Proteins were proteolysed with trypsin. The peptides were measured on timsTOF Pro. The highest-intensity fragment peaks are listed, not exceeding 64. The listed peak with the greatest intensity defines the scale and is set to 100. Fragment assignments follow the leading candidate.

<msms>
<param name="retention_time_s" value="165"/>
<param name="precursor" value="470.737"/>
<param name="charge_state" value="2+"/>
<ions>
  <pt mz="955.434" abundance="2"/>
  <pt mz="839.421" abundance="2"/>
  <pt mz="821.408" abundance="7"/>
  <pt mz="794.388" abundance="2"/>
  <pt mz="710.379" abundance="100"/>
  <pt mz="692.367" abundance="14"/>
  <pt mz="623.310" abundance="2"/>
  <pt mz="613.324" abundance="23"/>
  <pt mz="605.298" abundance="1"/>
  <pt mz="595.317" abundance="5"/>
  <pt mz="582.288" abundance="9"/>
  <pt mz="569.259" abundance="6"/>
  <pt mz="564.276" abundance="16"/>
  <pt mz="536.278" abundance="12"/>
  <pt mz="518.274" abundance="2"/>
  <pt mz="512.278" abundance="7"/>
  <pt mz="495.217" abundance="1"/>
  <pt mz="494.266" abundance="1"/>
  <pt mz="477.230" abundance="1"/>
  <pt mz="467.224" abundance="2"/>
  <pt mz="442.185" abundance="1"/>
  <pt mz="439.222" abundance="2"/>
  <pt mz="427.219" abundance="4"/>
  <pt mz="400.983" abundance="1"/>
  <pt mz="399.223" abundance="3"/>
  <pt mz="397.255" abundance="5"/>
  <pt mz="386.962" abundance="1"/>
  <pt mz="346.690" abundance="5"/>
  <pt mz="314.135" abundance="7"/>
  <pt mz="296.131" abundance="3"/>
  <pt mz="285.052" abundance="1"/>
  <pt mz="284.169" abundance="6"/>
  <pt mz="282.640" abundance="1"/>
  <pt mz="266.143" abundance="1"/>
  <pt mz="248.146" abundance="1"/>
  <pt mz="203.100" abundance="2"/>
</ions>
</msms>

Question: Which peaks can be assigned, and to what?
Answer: {"284.169": "y(2) +HK", "397.255": "y(3) +L", "512.278": "y(4) +D", "613.324": "y(5) +T", "710.379": "y(6) +P", "839.421": "y(7) +E", "494.266": "y(4)-H2O", "595.317": "y(5)-H2O", "692.367": "y(6)-H2O", "346.690": "y(6)-H2O 2+", "821.408": "y(7)-H2O", "203.100": "a(2)", "314.135": "int PTD", "427.219": "int PTDL", "467.224": "int TDLH", "564.276": "int PTDLH"}

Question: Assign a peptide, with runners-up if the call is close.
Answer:
1. TEPTDLHK	99%

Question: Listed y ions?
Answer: y2, y3, y4, y5, y6 and y7.

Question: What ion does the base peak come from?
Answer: What appears at m/z 710.379 is y(6), namely the last 6 residues (PTDLHK), charge 1+.